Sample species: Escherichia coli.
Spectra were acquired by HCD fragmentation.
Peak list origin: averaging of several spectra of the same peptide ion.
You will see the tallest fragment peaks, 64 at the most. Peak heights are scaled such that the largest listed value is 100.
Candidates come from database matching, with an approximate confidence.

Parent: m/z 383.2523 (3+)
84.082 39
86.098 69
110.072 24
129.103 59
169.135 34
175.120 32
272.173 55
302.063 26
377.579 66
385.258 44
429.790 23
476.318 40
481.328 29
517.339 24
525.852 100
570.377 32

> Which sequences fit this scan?
PVRKPGKLPR
Probability correct: 0.99

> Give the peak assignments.
175.120 y1, 272.173 y2, 385.258 y3, 570.377 y5, 476.318 y8^2+, 525.852 y9^2+, 481.328 b4, 517.339 y9-NH3^2+, 429.790 b8-H2O^2+, 169.135 a2, 377.579 precursor-NH3^3+, 84.082 K-NH3 immonium, 86.098 L/I immonium

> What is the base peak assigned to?
Assignment for m/z 525.852: y9^2+, i.e. the last 9 residues (VRKPGKLPR), charge 2+.

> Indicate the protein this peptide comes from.
Adenine phosphoribosyltransferase (apt, P69503), residues 84 to 93.

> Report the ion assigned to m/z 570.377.
m/z 570.377 is assigned as y5, that is, the last 5 residues (GKLPR), charge 1+.